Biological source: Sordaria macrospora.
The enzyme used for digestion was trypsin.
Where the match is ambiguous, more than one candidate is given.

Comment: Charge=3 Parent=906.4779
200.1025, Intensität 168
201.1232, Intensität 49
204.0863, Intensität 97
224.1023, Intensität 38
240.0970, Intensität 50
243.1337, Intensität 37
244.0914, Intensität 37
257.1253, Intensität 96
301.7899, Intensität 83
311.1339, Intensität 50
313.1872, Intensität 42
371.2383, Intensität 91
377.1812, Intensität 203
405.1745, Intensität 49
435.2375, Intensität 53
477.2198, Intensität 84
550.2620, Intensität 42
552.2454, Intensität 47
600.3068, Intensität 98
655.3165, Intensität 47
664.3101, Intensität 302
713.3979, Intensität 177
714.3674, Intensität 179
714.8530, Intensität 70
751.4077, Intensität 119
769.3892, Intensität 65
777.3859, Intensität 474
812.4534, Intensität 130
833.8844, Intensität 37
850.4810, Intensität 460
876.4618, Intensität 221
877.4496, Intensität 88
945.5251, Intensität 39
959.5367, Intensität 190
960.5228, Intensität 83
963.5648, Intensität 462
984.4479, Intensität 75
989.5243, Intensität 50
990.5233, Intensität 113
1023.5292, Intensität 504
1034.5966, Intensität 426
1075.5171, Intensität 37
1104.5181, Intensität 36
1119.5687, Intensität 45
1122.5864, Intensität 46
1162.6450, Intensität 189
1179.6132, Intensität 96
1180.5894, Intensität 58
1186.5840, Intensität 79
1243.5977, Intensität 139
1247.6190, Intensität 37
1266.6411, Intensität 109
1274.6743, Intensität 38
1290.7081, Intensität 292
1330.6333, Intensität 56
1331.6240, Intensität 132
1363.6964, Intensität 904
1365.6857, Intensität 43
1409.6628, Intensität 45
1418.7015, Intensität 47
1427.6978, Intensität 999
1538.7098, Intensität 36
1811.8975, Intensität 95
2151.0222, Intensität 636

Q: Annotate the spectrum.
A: 435.2375 is y3, 550.2620 is y4, 664.3101 is y5, 777.3859 is y6, 876.4618 is y7, 1023.5292 is y8, 1186.5840 is y9, 1243.5977 is y10, 1330.6333 is y11, 1427.6978 is y12, 751.4077 is b6, 850.4810 is b7, 963.5648 is b8, 1034.5966 is b9, 1162.6450 is b10, 1290.7081 is b11, 371.2383 is y3-CH4SO, 600.3068 is y5-CH4SO, 812.4534 is y7-CH4SO, 1122.5864 is y9-CH4SO, 1179.6132 is y10-CH4SO, 1266.6411 is y11-CH4SO, 1363.6964 is y12-CH4SO, 1409.6628 is y12-H2O, 1538.7098 is y13-NH3, 769.3892 is y13-H2O++, 833.8844 is y14-NH3++, 200.1025 is int AQ, 257.1253 is int QQ, 313.1872 is int LAQ, 377.1812 is int QTF, 405.1745 is int PSGY, 552.2454 is int PSGYF

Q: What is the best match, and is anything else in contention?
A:
1. KFVQTFVLAQQPSGYFVLNDM(+15.99)LR (confident, 99%)

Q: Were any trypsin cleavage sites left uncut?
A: The missed-cleavage count is 1, with no cut after K1.

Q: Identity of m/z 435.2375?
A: For m/z 435.2375, the assignment is y3: the last 3 residues (MLR), charge 1+.

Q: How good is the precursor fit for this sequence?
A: theoretical_mz=906.4755; error=+2.6 ppm.